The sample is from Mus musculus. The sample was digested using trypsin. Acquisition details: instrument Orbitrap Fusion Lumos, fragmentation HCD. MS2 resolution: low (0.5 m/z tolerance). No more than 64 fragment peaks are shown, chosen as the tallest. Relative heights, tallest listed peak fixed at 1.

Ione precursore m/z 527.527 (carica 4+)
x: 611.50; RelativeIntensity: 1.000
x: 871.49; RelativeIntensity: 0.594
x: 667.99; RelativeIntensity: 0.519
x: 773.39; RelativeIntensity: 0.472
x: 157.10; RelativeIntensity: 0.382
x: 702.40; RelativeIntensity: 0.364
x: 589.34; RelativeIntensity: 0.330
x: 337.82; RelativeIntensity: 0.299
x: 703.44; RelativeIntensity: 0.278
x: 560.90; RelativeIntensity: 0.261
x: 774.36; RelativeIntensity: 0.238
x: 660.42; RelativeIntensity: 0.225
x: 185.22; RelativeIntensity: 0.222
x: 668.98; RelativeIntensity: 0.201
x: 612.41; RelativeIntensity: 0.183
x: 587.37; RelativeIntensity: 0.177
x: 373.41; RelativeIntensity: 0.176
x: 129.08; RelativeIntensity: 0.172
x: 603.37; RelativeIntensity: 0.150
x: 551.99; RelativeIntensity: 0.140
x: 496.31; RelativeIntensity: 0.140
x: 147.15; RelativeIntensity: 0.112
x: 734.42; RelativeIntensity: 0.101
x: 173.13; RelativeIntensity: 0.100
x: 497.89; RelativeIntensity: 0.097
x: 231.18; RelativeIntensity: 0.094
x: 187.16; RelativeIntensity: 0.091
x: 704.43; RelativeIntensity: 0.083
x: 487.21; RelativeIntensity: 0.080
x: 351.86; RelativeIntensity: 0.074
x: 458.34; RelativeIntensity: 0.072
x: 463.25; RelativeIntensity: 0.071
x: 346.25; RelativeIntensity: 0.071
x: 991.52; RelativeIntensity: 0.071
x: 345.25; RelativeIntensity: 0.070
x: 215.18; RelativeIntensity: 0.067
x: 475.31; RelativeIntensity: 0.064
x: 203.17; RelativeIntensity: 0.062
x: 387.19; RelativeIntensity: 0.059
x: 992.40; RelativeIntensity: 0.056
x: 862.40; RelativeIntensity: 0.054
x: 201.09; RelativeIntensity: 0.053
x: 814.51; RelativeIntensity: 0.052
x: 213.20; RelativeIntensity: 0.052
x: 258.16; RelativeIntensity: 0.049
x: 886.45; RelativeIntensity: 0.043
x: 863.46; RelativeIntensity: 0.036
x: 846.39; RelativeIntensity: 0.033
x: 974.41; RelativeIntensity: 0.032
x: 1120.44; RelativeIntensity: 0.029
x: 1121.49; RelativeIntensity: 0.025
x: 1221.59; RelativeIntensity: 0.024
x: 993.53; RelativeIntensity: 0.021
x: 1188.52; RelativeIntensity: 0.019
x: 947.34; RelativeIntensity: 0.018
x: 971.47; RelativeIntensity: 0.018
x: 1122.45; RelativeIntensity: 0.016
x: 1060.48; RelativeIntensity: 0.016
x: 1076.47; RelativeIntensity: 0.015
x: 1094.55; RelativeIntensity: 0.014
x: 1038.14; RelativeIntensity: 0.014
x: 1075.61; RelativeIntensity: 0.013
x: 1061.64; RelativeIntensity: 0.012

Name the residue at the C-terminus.
Lysine, i.e. K.

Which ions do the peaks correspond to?
129.08 y1-H2O | 147.15 y1 | 258.16 y2-NH3 | 346.25 y3 | 351.86 b6++ | 387.19 b7++ | 458.34 y4-NH3 | 475.31 y4 | 496.31 y8++ | 551.99 y9-H2O++ | 560.90 y9++ | 589.34 b5 | 603.37 y5 | 611.50 y10++ | 667.99 y11++ | 702.40 b6 | 734.42 y6 | 773.39 b7 | 774.36 b7 13C | 862.40 y7 | 863.46 y7 13C | 886.45 b8 | 974.41 y8-NH3 | 991.52 y8 | 992.40 y8 13C | 1120.44 y9 | 1121.49 y9 13C | 1221.59 y10

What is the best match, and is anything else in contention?
1. GIRFDLALTEEQMKEAQK, probability 0.99

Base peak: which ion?
The ion y10++ gives the peak at m/z 611.50; it corresponds to the last 10 residues (TEEQMKEAQK), charge 2+.

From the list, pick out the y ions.
y1, y3, y4, y5, y6, y7, y8, y9, y10 and y11.